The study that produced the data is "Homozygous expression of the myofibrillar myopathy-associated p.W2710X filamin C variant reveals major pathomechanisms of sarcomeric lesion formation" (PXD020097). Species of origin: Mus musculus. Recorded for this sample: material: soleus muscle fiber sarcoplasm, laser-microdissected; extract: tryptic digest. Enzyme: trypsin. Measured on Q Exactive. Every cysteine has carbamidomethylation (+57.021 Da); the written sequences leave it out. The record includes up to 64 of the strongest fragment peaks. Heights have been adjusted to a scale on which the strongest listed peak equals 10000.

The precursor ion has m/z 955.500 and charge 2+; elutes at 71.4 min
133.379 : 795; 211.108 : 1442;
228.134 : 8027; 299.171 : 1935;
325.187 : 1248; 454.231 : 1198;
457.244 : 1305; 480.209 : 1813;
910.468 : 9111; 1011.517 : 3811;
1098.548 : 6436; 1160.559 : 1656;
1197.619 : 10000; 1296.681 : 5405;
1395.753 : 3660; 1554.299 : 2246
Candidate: VQAESVVVSTPVQEFYK
Probability: 0.99
Close rivals: nothing close
Modified residues: none; Molecular formula: C87H136N20O28; Monoisotopic mass: 1908.9833 Da; Matched intensity: 89%; Cleavages seen: 9 of 16; Protein: Obscurin (Obscn, A2AAJ9); Measured neutral mass: 1908.985 Da
Ions assigned: y10 at 1197.619 | y7 at 910.468 | b2 at 228.134 | y9 at 1098.548 | y11 at 1296.681 | y8 at 1011.517 | y12 at 1395.753 | b3 at 299.171 | b2-17 at 211.108 | y3 at 457.244 | int PVQ at 325.187 | int PVQE at 454.231